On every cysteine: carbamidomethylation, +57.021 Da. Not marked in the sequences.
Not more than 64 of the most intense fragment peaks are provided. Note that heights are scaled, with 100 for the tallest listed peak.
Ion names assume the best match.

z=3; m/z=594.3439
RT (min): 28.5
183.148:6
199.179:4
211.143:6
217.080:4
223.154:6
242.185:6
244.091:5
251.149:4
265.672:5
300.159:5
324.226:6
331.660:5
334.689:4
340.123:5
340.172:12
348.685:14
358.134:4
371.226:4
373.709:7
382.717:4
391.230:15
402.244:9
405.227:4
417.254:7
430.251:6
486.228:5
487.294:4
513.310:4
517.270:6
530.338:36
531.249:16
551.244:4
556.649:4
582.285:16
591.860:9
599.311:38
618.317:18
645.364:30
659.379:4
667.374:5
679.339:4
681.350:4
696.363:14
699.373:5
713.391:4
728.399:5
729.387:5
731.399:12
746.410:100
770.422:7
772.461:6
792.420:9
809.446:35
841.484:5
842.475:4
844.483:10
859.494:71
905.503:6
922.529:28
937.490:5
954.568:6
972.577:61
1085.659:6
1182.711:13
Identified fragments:
183.15 → internal PL-CO
211.14 → internal PL
217.08 → internal TD
242.19 → b2
244.09 → internal EN
265.67 → y4++
300.16 → b5++
324.23 → internal PLL
340.12 → internal ENN-H2O
340.17 → b6-NH3++
348.69 → b6++
358.13 → internal ENN
371.23 → b3
373.71 → y6++
405.23 → b7++
417.25 → y3
430.25 → y7++
486.23 → internal KENN
513.31 → y4-NH3
530.34 → y4
556.65 → y14+++
582.29 → b5-NH3
591.86 → y10++
599.31 → b5
645.36 → y5
679.34 → b6-NH3
696.36 → b6
728.40 → y6-H2O
729.39 → y6-NH3
731.40 → b13-NH3++
746.41 → y6
770.42 → y13++
792.42 → b7-NH3
809.45 → b7
841.48 → y7-H2O
842.48 → y7-NH3
859.49 → y7
905.50 → b8-NH3
922.53 → b8
954.57 → y8-H2O
972.58 → y8
1085.66 → y9
1182.71 → y10
Leading candidate: LKENNPLLITDLNRK
Match probability: 99%
Could also be: none
PTMs: none | Formula: C78H137N23O24 | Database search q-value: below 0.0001 | Source protein: Suppressor of fused-like domain-containing protein (Fjoh_4684, A5FAT2) | Order not fixed by the main ion series: N13-K15

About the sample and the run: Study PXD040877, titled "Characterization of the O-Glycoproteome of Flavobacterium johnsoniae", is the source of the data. The origin of the sample is Flavobacterium johnsoniae UW101. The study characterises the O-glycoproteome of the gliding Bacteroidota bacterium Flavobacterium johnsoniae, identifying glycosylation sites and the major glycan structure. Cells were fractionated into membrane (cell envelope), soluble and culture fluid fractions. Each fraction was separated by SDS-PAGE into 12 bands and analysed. Sample details: strain: UW101; material: soluble fraction; extract: SDS-PAGE gel bands, trypsin digest. Cleavage enzyme: trypsin. Data acquired on Orbitrap Fusion Lumos.